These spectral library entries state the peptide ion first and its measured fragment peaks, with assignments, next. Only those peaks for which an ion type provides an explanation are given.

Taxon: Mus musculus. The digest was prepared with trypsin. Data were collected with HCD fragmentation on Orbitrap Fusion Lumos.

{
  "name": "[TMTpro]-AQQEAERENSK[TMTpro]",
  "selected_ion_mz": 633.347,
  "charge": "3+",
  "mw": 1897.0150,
  "x": [102.055,305.215,348.257,376.252,451.320,460.760,469.274,504.312,538.352,559.301,569.313,615.311,624.827,627.675,652.396,761.416,761.893,762.402,781.437,832.450,920.516,933.498,961.488,1137.616],
  "intensity": [9,36,12,50,47,10,34,39,30,13,59,100,11,32,32,40,22,25,34,20,12,13,30,11],
  "ion": ["immonium E","whole tag","a1","b1","y1","y5-NH3²⁺","y5²⁺","b2","y2","b7²⁺","y7²⁺","b8-NH3²⁺","y8-H2O²⁺","parent-NH3³⁺","y3","b4","y10²⁺","y10²⁺+i","y4","b5","y5-NH3","a6","b6","y7"]
}
Match probability: 0.99

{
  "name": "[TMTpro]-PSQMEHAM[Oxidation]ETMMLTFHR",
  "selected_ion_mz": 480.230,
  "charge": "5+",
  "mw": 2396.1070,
  "x": [101.071,104.053,110.071,120.081,158.092,175.119,230.127,295.153,305.215,312.178,459.242,461.307,489.298,507.756,543.273,560.295,616.788,673.376,681.313,722.831,723.331,731.834,732.337,804.419,877.443],
  "intensity": [41,55,55,38,11,88,14,12,65,36,32,8,11,14,20,100,16,33,19,26,30,12,18,13,9],
  "ion": ["immonium Q","immonium M","immonium H","immonium F","y1-NH3","y1","y3²⁺","y2-NH3","whole tag","y2","y3","a2","b2","b6²⁺","b7²⁺","y4","b8²⁺","y5","b9²⁺","b10-H2O²⁺","b10-H2O²⁺+i","b10²⁺","b10²⁺+i","y6","b5"]
}
Match probability: 0.98

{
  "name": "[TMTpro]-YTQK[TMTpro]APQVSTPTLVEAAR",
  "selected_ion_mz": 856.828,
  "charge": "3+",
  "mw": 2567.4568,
  "x": [136.076,158.092,175.119,181.097,198.124,199.107,226.119,294.182,305.215,312.192,317.193,325.188,440.283,446.237,468.278,504.347,540.303,545.306,565.348,569.326,600.866,649.389,658.394,662.417,679.375,697.385,713.421,733.456,762.956,763.457,797.468,806.471,839.471,847.990,851.160,957.536,1012.588,1026.564,1027.561,1044.571,1051.099,1051.603,1129.687,1143.639,1200.722,1271.700,1350.742,1368.750,1439.789],
  "intensity": [5,4,30,5,4,4,12,6,22,5,24,6,14,9,32,3,5,9,45,16,63,4,7,5,4,15,20,5,8,10,3,8,5,10,3,13,4,4,4,49,6,9,4,26,6,8,5,100,26],
  "ion": ["immonium Y","y1-NH3","y1","internal TP-H2O","internal PQ-CO","internal TP","internal PQ","internal PTL-H2O","whole tag","internal PTL","y3","internal PQV","a1","y4","b1","internal K[TMTpro]A","internal PTLVE","y5","b4²⁺","b2","b5²⁺","b6²⁺","y6","internal TQK[TMTpro]","b3-H2O","b3","b7²⁺","internal TQK[TMTpro]A","b8²⁺","b8²⁺+i","b9-H2O²⁺","b9²⁺","y8-NH3","b10-H2O²⁺","parent-NH3³⁺","y9","b13²⁺","y10-H2O","y10-H2O+i","y10","y17²⁺","y17²⁺+i","b4","y11","b5","y12","y13-H2O","y13","y14"]
}
Match probability: 0.99